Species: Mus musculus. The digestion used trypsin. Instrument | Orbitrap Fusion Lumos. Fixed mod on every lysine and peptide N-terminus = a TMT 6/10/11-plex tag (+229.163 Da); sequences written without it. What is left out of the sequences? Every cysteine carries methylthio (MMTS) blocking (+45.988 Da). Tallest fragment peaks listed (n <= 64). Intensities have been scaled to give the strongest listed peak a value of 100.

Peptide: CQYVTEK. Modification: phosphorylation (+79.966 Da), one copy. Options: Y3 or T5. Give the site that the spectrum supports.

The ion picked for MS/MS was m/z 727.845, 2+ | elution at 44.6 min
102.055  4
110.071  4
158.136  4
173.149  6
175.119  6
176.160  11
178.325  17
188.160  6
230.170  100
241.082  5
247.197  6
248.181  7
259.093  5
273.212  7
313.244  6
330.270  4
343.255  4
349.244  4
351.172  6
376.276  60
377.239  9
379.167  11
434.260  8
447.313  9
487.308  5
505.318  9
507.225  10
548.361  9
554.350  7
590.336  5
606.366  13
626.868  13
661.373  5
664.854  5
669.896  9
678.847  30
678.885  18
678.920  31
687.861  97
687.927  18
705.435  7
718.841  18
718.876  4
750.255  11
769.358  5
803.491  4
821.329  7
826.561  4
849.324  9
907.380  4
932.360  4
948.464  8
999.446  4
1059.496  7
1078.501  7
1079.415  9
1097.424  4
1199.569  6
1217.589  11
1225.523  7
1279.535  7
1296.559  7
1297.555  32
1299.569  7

The modified residue is Y3: CQY[+79.9663]VTEK. The ions y3 at 606.366, b3 at 750.255 and b4 at 849.324 fit Y3 and not T5.

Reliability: 0.99
Interpreted peaks:
- 102.06: Imm-E
- 230.17: whole tag
- 351.17: a1
- 376.28: y1
- 379.17: b1
- 487.31: y2-H2O
- 505.32: y2
- 507.23: b2
- 606.37: y3
- 705.44: y4
- 718.84: precursor-H2O++
- 750.26: b3
- 821.33: a4
- 849.32: b4
- 932.36: b5-H2O
- 948.46: y5
- 1059.50: y6-NH3
- 1079.42: b6